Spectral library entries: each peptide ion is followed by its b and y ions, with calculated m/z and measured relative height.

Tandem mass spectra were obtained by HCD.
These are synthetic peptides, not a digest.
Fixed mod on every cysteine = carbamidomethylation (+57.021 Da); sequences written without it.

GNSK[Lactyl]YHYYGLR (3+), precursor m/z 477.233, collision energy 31
mz = 172.072 RelativeIntensity = 630 annotation = b(2)
mz = 175.119 RelativeIntensity = 999 annotation = y(1)
mz = 259.104 RelativeIntensity = 138 annotation = b(3)
mz = 288.203 RelativeIntensity = 191 annotation = y(2)
mz = 336.179 RelativeIntensity = 296 annotation = y(5)^2
mz = 345.224 RelativeIntensity = 682 annotation = y(3)
mz = 404.709 RelativeIntensity = 554 annotation = y(6)^2
mz = 486.240 RelativeIntensity = 806 annotation = y(7)^2
mz = 508.288 RelativeIntensity = 525 annotation = y(4)
mz = 586.298 RelativeIntensity = 446 annotation = y(8)^2
mz = 629.814 RelativeIntensity = 977 annotation = y(9)^2
mz = 671.351 RelativeIntensity = 851 annotation = y(5)
mz = 808.410 RelativeIntensity = 352 annotation = y(6)
mz = 971.473 RelativeIntensity = 363 annotation = y(7)

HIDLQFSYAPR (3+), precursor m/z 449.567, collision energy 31
mz = 126.079 RelativeIntensity = 2 annotation = b(2)^2
mz = 172.108 RelativeIntensity = 20 annotation = y(3)^2
mz = 175.119 RelativeIntensity = 713 annotation = y(1)
mz = 240.134 RelativeIntensity = 29 annotation = b(4)^2
mz = 251.150 RelativeIntensity = 442 annotation = b(2)
mz = 253.640 RelativeIntensity = 42 annotation = y(4)^2
mz = 272.172 RelativeIntensity = 395 annotation = y(2)
mz = 297.156 RelativeIntensity = 13 annotation = y(5)^2
mz = 304.164 RelativeIntensity = 90 annotation = b(5)^2
mz = 343.209 RelativeIntensity = 641 annotation = y(3)
mz = 366.177 RelativeIntensity = 430 annotation = b(3)
mz = 377.698 RelativeIntensity = 15 annotation = b(6)^2
mz = 421.214 RelativeIntensity = 34 annotation = b(7)^2
mz = 479.261 RelativeIntensity = 626 annotation = b(4)
mz = 491.261 RelativeIntensity = 11 annotation = y(8)^2
mz = 506.272 RelativeIntensity = 999 annotation = y(4)
mz = 548.775 RelativeIntensity = 14 annotation = y(9)^2
mz = 593.304 RelativeIntensity = 960 annotation = y(5)
mz = 607.320 RelativeIntensity = 651 annotation = b(5)
mz = 740.373 RelativeIntensity = 426 annotation = y(6)
mz = 754.388 RelativeIntensity = 166 annotation = b(6)
mz = 841.420 RelativeIntensity = 14 annotation = b(7)

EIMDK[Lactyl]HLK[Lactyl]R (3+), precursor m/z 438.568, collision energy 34
mz = 175.119 RelativeIntensity = 660 annotation = y(1)
mz = 243.134 RelativeIntensity = 29 annotation = b(2)
mz = 313.193 RelativeIntensity = 544 annotation = y(4)^2
mz = 375.235 RelativeIntensity = 464 annotation = y(2)
mz = 413.251 RelativeIntensity = 605 annotation = y(5)^2
mz = 470.764 RelativeIntensity = 532 annotation = y(6)^2
mz = 488.319 RelativeIntensity = 999 annotation = y(3)
mz = 536.284 RelativeIntensity = 375 annotation = y(7)^2
mz = 625.378 RelativeIntensity = 938 annotation = y(4)
mz = 825.494 RelativeIntensity = 199 annotation = y(5)
mz = 940.521 RelativeIntensity = 234 annotation = y(6)

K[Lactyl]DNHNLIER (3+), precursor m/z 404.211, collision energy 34
mz = 175.119 RelativeIntensity = 999 annotation = y(1)
mz = 284.130 RelativeIntensity = 57 annotation = b(4)^2
mz = 304.162 RelativeIntensity = 194 annotation = y(2)
mz = 316.150 RelativeIntensity = 45 annotation = b(2)
mz = 341.151 RelativeIntensity = 43 annotation = b(5)^2
mz = 391.219 RelativeIntensity = 96 annotation = y(6)^2
mz = 417.246 RelativeIntensity = 206 annotation = y(3)
mz = 530.330 RelativeIntensity = 148 annotation = y(4)
mz = 567.252 RelativeIntensity = 53 annotation = b(4)
mz = 644.373 RelativeIntensity = 234 annotation = y(5)
mz = 681.295 RelativeIntensity = 68 annotation = b(5)
mz = 781.432 RelativeIntensity = 44 annotation = y(6)

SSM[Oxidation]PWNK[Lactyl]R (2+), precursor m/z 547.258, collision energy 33
mz = 175.071 RelativeIntensity = 22 annotation = b(2)
mz = 175.119 RelativeIntensity = 73 annotation = y(1)
mz = 322.107 RelativeIntensity = 35 annotation = b(3)
mz = 338.182 RelativeIntensity = 6 annotation = y(4)^2
mz = 375.235 RelativeIntensity = 28 annotation = y(2)
mz = 386.709 RelativeIntensity = 142 annotation = y(5)^2
mz = 419.159 RelativeIntensity = 3 annotation = b(4)
mz = 460.226 RelativeIntensity = 45 annotation = y(6)^2
mz = 489.278 RelativeIntensity = 114 annotation = y(3)
mz = 675.357 RelativeIntensity = 93 annotation = y(4)
mz = 772.410 RelativeIntensity = 999 annotation = y(5)
mz = 919.445 RelativeIntensity = 24 annotation = y(6)
mz = 1006.477 RelativeIntensity = 2 annotation = y(7)

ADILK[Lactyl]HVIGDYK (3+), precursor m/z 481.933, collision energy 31
mz = 147.113 RelativeIntensity = 378 annotation = y(1)
mz = 187.071 RelativeIntensity = 327 annotation = b(2)
mz = 300.155 RelativeIntensity = 186 annotation = b(3)
mz = 310.176 RelativeIntensity = 999 annotation = y(2)
mz = 413.239 RelativeIntensity = 11 annotation = b(4)
mz = 416.222 RelativeIntensity = 151 annotation = y(7)^2
mz = 425.203 RelativeIntensity = 28 annotation = y(3)
mz = 425.245 RelativeIntensity = 23 annotation = b(7)^2
mz = 481.787 RelativeIntensity = 240 annotation = b(8)^2
mz = 516.280 RelativeIntensity = 318 annotation = y(8)^2
mz = 572.822 RelativeIntensity = 313 annotation = y(9)^2
mz = 595.309 RelativeIntensity = 186 annotation = y(5)
mz = 629.364 RelativeIntensity = 223 annotation = y(10)^2
mz = 686.877 RelativeIntensity = 157 annotation = y(11)^2
mz = 694.377 RelativeIntensity = 133 annotation = y(6)
mz = 750.414 RelativeIntensity = 56 annotation = b(6)
mz = 831.436 RelativeIntensity = 356 annotation = y(7)
mz = 849.483 RelativeIntensity = 8 annotation = b(7)
mz = 1019.588 RelativeIntensity = 5 annotation = b(9)
mz = 1031.552 RelativeIntensity = 95 annotation = y(8)
mz = 1134.615 RelativeIntensity = 2 annotation = b(10)
mz = 1144.636 RelativeIntensity = 11 annotation = y(9)

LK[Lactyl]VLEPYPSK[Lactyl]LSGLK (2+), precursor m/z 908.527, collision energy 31
mz = 147.113 RelativeIntensity = 55 annotation = y(1)
mz = 260.197 RelativeIntensity = 5 annotation = y(2)
mz = 314.207 RelativeIntensity = 999 annotation = b(2)
mz = 317.218 RelativeIntensity = 28 annotation = y(3)
mz = 404.250 RelativeIntensity = 48 annotation = y(4)
mz = 413.276 RelativeIntensity = 657 annotation = b(3)
mz = 451.271 RelativeIntensity = 13 annotation = y(8)^2
mz = 517.334 RelativeIntensity = 53 annotation = y(5)
mz = 526.360 RelativeIntensity = 133 annotation = b(4)
mz = 532.803 RelativeIntensity = 2 annotation = y(9)^2
mz = 581.329 RelativeIntensity = 31 annotation = y(10)^2
mz = 655.403 RelativeIntensity = 49 annotation = b(5)
mz = 717.451 RelativeIntensity = 35 annotation = y(6)
mz = 750.421 RelativeIntensity = 12 annotation = b(12)^2
mz = 752.455 RelativeIntensity = 3 annotation = b(6)
mz = 804.483 RelativeIntensity = 18 annotation = y(7)
mz = 901.535 RelativeIntensity = 300 annotation = y(8)
mz = 1064.599 RelativeIntensity = 35 annotation = y(9)
mz = 1099.603 RelativeIntensity = 4 annotation = b(9)
mz = 1161.651 RelativeIntensity = 841 annotation = y(10)
mz = 1290.694 RelativeIntensity = 145 annotation = y(11)
mz = 1403.778 RelativeIntensity = 189 annotation = y(12)
mz = 1502.846 RelativeIntensity = 133 annotation = y(13)